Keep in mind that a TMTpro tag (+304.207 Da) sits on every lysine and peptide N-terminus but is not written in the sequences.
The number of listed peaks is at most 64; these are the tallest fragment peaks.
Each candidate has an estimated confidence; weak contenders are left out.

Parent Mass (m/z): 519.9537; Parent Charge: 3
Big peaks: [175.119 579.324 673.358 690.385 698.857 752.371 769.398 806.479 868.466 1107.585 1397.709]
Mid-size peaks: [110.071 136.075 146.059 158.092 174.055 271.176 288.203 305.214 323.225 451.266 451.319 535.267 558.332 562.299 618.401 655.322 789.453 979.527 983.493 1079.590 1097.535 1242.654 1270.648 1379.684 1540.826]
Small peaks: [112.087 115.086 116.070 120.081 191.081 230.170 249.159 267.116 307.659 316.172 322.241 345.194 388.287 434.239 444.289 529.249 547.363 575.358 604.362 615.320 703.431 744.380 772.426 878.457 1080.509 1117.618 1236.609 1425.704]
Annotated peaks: 112.087 (immonium R-NH3) | 136.075 (immonium Y) | 158.092 (y1-NH3) | 175.119 (y1) | 271.176 (y2-NH3) | 288.203 (y2) | 305.214 (cleaved tag) | 434.239 (y3-NH3) | 451.266 (y3) | 547.363 (a2) | 558.332 (b2-NH3) | 562.299 (y4-NH3) | 575.358 (b2) | 579.324 (y4) | 673.358 (b3-NH3) | 690.385 (b3) | 752.371 (y5-NH3) | 769.398 (y5) | 772.426 (b4-NH3) | 789.453 (b4) | 868.466 (y6) | 979.527 (b5) | 983.493 (y7) | 1079.590 (a6) | 1080.509 (y8-NH3) | 1097.535 (y8) | 1107.585 (b6) | 1242.654 (a7) | 1270.648 (b7)
Match: RNDVW(kyn)QYLR
Confidence in the match: probable
Competing matches: n/a
Elemental formula: C63[13C]7H109N19[15N]2O19 | Calculated mass: 1556.8384 Da | Error: +0.5 ppm | Matched intensity: 64% | Organism: Mus musculus | Order not fixed by the main ion series: none

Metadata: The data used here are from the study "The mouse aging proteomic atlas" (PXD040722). The sample under study is from Mus musculus. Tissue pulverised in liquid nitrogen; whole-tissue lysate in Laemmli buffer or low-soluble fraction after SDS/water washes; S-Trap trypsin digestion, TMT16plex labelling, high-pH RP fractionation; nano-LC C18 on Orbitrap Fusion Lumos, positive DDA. Recorded for this sample: strain: C57BL/6J; genotype: wild type; mixed in run: ages 6, 15, 24 and 30 months. Proteins were subjected to digestion with trypsin. MS used: Orbitrap Fusion Lumos.